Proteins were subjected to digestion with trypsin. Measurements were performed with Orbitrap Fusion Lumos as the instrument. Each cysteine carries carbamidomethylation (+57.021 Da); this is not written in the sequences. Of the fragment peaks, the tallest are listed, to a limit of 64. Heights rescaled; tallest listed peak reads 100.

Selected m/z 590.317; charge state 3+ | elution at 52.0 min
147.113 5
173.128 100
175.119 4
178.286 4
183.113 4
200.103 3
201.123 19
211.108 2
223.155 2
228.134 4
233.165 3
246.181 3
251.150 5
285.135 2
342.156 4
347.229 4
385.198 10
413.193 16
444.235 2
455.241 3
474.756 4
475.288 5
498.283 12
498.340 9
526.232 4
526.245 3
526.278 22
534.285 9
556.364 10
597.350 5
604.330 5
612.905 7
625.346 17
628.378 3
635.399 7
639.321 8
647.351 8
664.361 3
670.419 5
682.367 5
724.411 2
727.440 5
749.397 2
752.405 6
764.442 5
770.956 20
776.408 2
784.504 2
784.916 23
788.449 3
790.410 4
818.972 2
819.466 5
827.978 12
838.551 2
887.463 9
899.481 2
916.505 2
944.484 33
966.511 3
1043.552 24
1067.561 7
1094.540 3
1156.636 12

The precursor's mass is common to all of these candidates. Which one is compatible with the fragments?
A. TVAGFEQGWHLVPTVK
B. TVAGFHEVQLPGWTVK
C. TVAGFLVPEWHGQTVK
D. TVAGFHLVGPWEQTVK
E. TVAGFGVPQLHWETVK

D: TVAGFHLVGPWEQTVK. b and y ions matched: 7 for A, 8 for B, 8 for C, 15 for D and 7 for E.

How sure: almost certain, 99%
Peaks accounted for: 147.11 is y1 | 173.13 is a2 | 183.11 is b2-H2O | 201.12 is b2 | 223.16 is int(HL-CO) | 228.13 is int(VAG) | 246.18 is y2 | 251.15 is int(HL) | 285.14 is int(FH) | 342.16 is int(GFH) | 347.23 is y3 | 413.19 is int(AGFH) | 444.24 is y7(2+) | 455.24 is int(GFHL) | 475.29 is y4 | 604.33 is y5 | 647.35 is y11(2+) | 749.40 is y13(2+) | 776.41 is y14-NH3(2+) | 784.92 is y14(2+) | 790.41 is y6 | 887.46 is y7 | 944.48 is y8 | 1043.55 is y9 | 1156.64 is y10